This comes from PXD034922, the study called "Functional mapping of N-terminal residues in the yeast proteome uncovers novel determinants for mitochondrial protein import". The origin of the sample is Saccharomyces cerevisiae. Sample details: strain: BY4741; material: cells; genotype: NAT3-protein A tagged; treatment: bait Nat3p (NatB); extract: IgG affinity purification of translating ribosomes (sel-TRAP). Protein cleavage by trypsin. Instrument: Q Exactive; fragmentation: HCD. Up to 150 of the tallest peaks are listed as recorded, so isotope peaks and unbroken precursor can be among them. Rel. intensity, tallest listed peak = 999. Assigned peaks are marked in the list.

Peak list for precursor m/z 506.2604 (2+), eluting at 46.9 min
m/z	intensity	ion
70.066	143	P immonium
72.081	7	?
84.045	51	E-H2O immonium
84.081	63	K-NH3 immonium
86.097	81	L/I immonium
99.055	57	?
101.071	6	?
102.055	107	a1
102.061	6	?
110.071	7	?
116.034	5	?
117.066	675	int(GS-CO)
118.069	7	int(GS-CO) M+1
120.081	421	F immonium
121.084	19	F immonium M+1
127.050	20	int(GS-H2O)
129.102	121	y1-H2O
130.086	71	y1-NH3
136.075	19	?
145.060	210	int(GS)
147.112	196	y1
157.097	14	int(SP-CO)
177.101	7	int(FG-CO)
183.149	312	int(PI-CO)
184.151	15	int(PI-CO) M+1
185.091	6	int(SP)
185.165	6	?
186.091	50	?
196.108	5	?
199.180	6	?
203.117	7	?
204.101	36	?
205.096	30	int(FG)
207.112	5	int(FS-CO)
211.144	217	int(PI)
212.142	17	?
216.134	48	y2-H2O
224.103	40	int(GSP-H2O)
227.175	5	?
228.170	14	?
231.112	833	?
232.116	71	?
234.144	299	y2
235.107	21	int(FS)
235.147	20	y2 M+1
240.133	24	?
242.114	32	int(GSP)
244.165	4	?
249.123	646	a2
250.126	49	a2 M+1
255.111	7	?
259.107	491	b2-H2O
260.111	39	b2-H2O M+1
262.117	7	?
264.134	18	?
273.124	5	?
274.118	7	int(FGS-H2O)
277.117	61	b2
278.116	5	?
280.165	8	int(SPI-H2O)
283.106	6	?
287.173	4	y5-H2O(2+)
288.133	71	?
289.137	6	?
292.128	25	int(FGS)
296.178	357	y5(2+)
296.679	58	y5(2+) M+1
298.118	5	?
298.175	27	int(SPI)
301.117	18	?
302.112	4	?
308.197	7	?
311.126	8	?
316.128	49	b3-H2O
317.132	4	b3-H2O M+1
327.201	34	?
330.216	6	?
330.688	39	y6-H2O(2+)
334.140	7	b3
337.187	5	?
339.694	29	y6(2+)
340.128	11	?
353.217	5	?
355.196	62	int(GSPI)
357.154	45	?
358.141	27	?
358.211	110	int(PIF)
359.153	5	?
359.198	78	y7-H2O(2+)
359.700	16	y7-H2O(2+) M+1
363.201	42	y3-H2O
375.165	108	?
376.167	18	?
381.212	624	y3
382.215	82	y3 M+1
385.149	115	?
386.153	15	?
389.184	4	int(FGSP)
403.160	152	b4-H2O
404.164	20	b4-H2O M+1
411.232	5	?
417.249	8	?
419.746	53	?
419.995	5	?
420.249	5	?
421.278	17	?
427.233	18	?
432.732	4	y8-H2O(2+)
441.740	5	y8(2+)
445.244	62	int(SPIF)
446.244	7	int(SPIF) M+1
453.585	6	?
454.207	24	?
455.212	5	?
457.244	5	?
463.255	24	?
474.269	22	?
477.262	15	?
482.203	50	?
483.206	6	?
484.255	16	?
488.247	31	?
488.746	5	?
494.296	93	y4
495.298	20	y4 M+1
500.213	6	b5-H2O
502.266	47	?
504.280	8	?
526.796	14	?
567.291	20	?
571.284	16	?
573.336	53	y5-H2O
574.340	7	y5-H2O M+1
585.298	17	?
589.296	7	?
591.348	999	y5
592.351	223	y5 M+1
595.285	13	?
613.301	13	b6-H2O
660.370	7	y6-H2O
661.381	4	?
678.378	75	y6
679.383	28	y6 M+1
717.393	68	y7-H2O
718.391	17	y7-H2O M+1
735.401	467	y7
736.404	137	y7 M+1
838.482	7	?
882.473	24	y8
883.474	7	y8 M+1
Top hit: EFGSPIFSK
Confidence in the match: almost certain, 99%
Error: -1.0 ppm; Matched intensity: 80%; Cleavages seen: 8 of 8; Source protein: RNA annealing protein YRA2 (YRA2, P36036); Protein positions: 86-94; Measured neutral mass: 1010.506 Da; Order not shown by the fragments: none